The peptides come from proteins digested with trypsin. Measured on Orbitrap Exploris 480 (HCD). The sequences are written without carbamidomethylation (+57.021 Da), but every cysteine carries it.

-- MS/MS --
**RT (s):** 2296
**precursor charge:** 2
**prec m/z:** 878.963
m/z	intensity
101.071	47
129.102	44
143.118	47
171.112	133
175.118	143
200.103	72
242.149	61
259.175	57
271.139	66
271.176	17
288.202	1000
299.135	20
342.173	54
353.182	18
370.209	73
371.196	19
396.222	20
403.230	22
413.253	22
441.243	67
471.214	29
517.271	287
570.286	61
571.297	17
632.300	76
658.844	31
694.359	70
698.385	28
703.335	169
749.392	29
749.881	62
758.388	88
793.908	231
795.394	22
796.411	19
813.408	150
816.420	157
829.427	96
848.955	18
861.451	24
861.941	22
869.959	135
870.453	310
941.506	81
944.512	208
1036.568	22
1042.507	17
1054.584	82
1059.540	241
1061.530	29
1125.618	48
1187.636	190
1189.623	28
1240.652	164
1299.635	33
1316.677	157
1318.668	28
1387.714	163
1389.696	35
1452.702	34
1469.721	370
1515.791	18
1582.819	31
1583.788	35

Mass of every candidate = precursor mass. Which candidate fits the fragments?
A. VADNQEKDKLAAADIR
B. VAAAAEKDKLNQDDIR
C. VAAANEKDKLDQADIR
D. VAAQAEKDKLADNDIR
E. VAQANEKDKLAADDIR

VAAQAEKDKLADNDIR, choice D. Matching b and y ions: 9 for A, 11 for B, 11 for C, 30 for D and 11 for E.

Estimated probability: 0.99
What each peak is:
- 175.12: y1
- 288.20: y2
- 403.23: y3
- 517.27: y4
- 632.30: y5
- 703.34: y6
- 816.42: y7
- 944.51: y8
- 1059.54: y9
- 1187.64: y10
- 1316.68: y11
- 658.84: y11^2
- 1387.71: y12
- 694.36: y12^2
- 758.39: y13^2
- 793.91: y14^2
- 829.43: y15^2
- 171.11: b2
- 242.15: b3
- 370.21: b4
- 441.24: b5
- 570.29: b6
- 698.39: b7
- 813.41: b8
- 941.51: b9
- 1054.58: b10
- 1125.62: b11
- 1240.65: b12
- 1469.72: b14
- 1582.82: b15
- 271.18: y2-17
- 1042.51: y9-17
- 749.39: y13-18^2
- 749.88: y13-17^2
- 353.18: b4-17
- 795.39: b8-18
- 1036.57: b10-18
- 1452.70: b14-17
- 143.12: a2
- 869.96: prec-18^2
- 870.45: prec-17^2
- 200.10: int. AQ
- 271.14: int. AAQ
- 101.07: immonium Q